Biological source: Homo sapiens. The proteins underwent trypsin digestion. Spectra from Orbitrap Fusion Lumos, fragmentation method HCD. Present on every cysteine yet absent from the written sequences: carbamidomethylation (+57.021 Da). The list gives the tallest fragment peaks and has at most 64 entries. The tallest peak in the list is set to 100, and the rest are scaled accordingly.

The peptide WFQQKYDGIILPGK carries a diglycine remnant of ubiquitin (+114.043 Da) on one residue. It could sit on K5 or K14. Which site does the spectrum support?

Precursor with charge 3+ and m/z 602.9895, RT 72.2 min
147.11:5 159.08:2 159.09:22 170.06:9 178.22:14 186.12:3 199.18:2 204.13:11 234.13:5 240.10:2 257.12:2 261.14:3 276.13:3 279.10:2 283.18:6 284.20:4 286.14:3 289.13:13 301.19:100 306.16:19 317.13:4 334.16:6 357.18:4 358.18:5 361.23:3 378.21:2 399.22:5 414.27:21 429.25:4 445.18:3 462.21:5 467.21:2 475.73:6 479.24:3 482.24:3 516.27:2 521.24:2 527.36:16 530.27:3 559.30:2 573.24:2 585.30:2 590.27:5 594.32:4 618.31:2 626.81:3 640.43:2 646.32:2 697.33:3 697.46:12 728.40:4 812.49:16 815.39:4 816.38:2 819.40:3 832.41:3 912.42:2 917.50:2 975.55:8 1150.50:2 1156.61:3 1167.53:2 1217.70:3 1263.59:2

The modification must be on K5, not on K14, to fit y3 at 301.19, y4 at 414.27 and y5 at 527.36. site: K5 | peptide: WFQQK(gg)YDGIILPGK.

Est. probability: 99%
Fragment annotation: y1 (147.11) | imm. W (159.09) | y2-H2O (186.12) | y2 (204.13) | internal QQ (257.12) | internal FQ (276.13) | internal YD (279.10) | y3-H2O (283.18) | internal GII (284.20) | internal DGI (286.14) | y3 (301.19) | a2 (306.16) | b2 (334.16) | internal DGII (399.22) | y4 (414.27) | b3-NH3 (445.18) | b3 (462.21) | internal K(gg)YD (521.24) | y5 (527.36) | b4-NH3 (573.24) | b4 (590.27) | y6 (640.43) | y7 (697.46) | y12-H2O^2+ (728.40) | y8 (812.49) | b5-NH3 (815.39) | b5 (832.41) | y9 (975.55) | b8-NH3 (1150.50) | b8 (1167.53) | y10 (1217.70) | b9-NH3 (1263.59)